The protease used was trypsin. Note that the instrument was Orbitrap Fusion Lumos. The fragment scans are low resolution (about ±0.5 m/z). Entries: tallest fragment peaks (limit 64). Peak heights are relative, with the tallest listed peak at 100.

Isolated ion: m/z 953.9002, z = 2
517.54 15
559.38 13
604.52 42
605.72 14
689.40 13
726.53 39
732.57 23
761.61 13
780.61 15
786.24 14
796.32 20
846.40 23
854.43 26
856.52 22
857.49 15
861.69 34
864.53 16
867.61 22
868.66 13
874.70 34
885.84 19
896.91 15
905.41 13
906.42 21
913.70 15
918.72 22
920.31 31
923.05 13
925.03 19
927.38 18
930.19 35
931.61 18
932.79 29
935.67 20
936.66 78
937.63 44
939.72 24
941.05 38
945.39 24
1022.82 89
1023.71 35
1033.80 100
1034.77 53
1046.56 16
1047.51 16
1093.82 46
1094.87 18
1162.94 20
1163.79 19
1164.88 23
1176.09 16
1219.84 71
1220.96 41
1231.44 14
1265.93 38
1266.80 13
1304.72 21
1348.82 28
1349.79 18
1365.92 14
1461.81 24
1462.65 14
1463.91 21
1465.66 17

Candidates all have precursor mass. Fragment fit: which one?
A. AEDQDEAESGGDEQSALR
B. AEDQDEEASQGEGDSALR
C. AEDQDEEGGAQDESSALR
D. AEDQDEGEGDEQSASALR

Which one? D, AEDQDEGEGDEQSASALR. Looking at matched b and y ions, we get 9 for A, 9 for B, 13 for C and 16 for D.

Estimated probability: 0.99
Identified fragments: 517.54 -> y5, 559.38 -> b5, 604.52 -> y6, 605.72 -> y6 13C, 732.57 -> y7, 846.40 -> a8, 856.52 -> b8-H2O, 861.69 -> y8, 874.70 -> b8, 913.70 -> b9-H2O, 918.72 -> y17²⁺, 931.61 -> b9, 945.39 -> parent-H2O²⁺, 1033.80 -> y10, 1034.77 -> y10 13C, 1046.56 -> b10, 1162.94 -> y11, 1219.84 -> y12, 1220.96 -> y12 13C, 1348.82 -> y13, 1349.79 -> y13 13C, 1461.81 -> b14, 1462.65 -> b14 13C, 1463.91 -> y14